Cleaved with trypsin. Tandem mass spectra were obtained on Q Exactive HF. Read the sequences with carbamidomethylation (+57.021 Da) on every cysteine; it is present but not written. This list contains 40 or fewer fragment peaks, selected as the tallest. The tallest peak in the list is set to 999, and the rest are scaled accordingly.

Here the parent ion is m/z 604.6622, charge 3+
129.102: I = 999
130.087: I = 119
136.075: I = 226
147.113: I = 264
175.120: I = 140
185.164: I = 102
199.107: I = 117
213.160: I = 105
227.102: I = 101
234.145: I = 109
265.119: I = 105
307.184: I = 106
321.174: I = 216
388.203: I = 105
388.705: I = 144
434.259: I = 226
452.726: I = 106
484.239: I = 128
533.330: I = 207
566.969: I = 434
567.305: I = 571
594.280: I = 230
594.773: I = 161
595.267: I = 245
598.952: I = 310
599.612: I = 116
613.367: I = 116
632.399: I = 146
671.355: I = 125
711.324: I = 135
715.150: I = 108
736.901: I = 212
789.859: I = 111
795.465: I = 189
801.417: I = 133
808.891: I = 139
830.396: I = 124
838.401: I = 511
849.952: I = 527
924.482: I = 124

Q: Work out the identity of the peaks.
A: y1-H2O = 129.102, y1-NH3 = 130.087, imm Y = 136.075, y1 = 147.113, y2 = 234.145, y3 = 321.174, y4 = 434.259, internal PEKE = 484.239, y5 = 533.330, y14+++ = 566.969, y14+++ isotope = 567.305, y6 = 632.399, y12++ = 736.901, y7 = 795.465, y13++ = 801.417, y14++ = 849.952

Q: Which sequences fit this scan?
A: IPEKEYKEYVVLSSK
Match confidence: high, 99%